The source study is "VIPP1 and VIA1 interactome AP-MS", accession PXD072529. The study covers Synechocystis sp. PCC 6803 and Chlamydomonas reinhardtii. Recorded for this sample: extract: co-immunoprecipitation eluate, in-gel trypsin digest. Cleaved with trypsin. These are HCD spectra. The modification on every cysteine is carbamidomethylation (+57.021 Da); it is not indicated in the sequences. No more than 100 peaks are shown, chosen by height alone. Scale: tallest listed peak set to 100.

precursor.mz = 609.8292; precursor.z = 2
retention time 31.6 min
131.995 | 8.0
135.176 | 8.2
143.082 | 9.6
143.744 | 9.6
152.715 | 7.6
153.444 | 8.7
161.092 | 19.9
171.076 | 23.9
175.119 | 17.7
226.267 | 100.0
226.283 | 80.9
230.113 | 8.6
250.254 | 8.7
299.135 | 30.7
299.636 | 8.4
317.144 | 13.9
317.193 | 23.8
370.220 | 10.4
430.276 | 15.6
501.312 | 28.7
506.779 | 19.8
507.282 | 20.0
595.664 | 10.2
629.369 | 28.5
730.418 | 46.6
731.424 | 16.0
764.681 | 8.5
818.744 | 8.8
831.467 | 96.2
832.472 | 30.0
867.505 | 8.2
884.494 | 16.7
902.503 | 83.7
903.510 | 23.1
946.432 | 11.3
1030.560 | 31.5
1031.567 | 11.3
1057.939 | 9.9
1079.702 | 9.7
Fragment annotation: internal AA at 143.082, a2 at 161.092, b2-H2O at 171.076, y1 at 175.119, internal TQ at 230.113, b3-H2O at 299.135, b3 at 317.144, y3 at 317.193, y4 at 430.276, y5 at 501.312, y10-H2O(2+) at 506.779, y10-H2O(2+) 13C at 507.282, y6 at 629.369, y7 at 730.418, y7 13C at 731.424, y8 at 831.467, y8 13C at 832.472, y9-H2O at 884.494, y9 at 902.503, y9 13C at 903.510, y10 at 1030.560, y10 13C at 1031.567
Interpretation: STQATTQALAAR - probable
Mods: none | Theoretical neutral mass: 1217.6364 Da | Explained intensity: 66% | Order not shown by the fragments: S1-T2